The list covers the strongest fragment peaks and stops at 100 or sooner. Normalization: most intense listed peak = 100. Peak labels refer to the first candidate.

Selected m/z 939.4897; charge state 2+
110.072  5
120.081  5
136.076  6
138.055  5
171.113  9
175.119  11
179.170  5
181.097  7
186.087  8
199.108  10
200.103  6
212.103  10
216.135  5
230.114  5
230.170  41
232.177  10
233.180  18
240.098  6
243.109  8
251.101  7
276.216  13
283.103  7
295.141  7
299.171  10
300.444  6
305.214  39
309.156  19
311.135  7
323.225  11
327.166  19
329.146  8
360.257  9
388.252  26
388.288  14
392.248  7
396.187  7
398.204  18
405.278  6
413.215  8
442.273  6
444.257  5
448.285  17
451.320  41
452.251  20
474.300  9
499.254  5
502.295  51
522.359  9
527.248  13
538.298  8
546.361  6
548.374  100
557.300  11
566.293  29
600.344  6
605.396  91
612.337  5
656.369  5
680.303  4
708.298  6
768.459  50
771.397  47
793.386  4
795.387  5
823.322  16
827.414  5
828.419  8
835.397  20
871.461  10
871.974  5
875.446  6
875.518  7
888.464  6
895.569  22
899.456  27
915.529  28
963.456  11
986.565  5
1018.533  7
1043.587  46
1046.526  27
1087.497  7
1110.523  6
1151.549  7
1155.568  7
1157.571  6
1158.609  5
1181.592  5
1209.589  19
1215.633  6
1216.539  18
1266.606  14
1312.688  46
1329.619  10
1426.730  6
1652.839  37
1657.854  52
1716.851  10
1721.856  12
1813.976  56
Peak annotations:
- y1 +K(+304.21), 451.320
- y2 +P, 548.374
- y3 +G, 605.396
- y4 +Y, 768.459
- y5 +F, 915.529
- y6 +A, 986.565
- y7 +G, 1043.587
- y8 +D, 1158.609
- y9 +G, 1215.633
- y10 +P, 1312.688
- y11 +N, 1426.730
- b1 +(+304.21)-M(+15.99), 452.251
- b2 +N, 566.293
- b5 +PGD, 835.397
- b7 +GA, 963.456
- b8 +F, 1110.523
- b2-CH4SO, 502.295
- b4-CH4SO, 656.369
- b5-CH4SO, 771.397
- b6-CH4SO, 828.419
- b7-CH4SO, 899.456
- b8-CH4SO, 1046.526
- b9-CH4SO, 1209.589
- b10-CH4SO, 1266.606
- a2, 538.298
- Imm-F, 120.081
- Imm-Y, 136.076
- cleaved tag, 305.214
Hits:
* (+304.21)-M(+15.99)NPGDGAFYGPK(+304.21) (almost certain, 99%)
Modified residues: a TMTpro tag on the N-terminus, oxidation on M1 and a TMTpro tag on K12 | Elemental formula: C72[13C]14H130N16[15N]4O24S | Precursor error: +0.5 ppm | Share of listed intensity explained: 49% | Cleavages seen: 11 of 11 | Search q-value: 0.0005 | Species: Homo sapiens | Precursor neutral mass: 1876.965 Da

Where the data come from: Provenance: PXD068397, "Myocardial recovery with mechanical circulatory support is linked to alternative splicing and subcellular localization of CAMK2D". The material is from Homo sapiens. Proteins were digested with trypsin. The measurements were made on Q Exactive HF-X. Processing: isotope clusters collapsed and converted to charge 1; other peaks left as measured.